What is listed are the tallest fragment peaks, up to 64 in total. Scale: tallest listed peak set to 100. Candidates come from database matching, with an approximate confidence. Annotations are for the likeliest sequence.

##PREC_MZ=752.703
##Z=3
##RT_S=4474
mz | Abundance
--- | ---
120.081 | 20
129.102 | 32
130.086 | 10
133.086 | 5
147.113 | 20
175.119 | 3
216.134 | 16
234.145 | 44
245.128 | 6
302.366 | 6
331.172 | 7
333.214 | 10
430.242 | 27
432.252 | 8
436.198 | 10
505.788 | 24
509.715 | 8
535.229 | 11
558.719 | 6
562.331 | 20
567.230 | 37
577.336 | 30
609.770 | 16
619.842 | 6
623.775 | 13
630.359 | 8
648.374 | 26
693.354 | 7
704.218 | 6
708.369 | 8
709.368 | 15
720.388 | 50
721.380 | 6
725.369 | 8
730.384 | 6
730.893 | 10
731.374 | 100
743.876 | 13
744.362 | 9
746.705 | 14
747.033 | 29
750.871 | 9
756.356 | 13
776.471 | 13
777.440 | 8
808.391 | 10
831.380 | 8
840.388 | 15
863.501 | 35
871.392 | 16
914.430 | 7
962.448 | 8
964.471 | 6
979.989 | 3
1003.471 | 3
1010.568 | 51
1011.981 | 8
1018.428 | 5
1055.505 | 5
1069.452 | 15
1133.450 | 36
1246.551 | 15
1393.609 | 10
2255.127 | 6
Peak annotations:
  147.113 y1
  234.145 y2
  333.214 y3
  577.336 y5
  648.374 y6
  776.471 y7
  863.501 y8
  432.252 y8++
  1010.568 y9
  505.788 y9++
  562.331 y10++
  619.842 y11++
  693.354 y12++
  750.871 y13++
  808.391 y14++
  331.172 b3
  430.242 b4
  756.356 b7
  871.392 b8
  436.198 b8++
  1018.428 b9
  509.715 b9++
  1133.450 b10
  567.230 b10++
  1246.551 b11
  623.775 b11++
  1393.609 b12
  840.388 b15++
  962.448 b17++
  1011.981 b18++
  1055.505 b19++
  129.102 y1-H2O
  130.086 y1-NH3
  216.134 y2-H2O
  630.359 y6-H2O
  1069.452 b10-CH4SO
  558.719 b10-NH3++
  831.380 b15-H2O++
  1003.471 b18-NH3++
  731.374 p-CH4SO+++
  746.705 p-H2O+++
  747.033 p-NH3+++
  245.128 int PF
  704.218 int PNDDM[Oxidation]D
  120.081 immonium F
ID: SSRVPNDDM[Oxidation]DIFSKAPFVSK
Chance of being right: 99%
Elemental formula: C98H154N26O33S
Share of listed intensity explained: 81%
Residues the ladder does not order: S1-R3, P5-N6, P16-F17

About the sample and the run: Sample species: Homo sapiens. Sample details: material: cultured breast cancer cells. Proteins were subjected to digestion with trypsin. Fragmentation: HCD.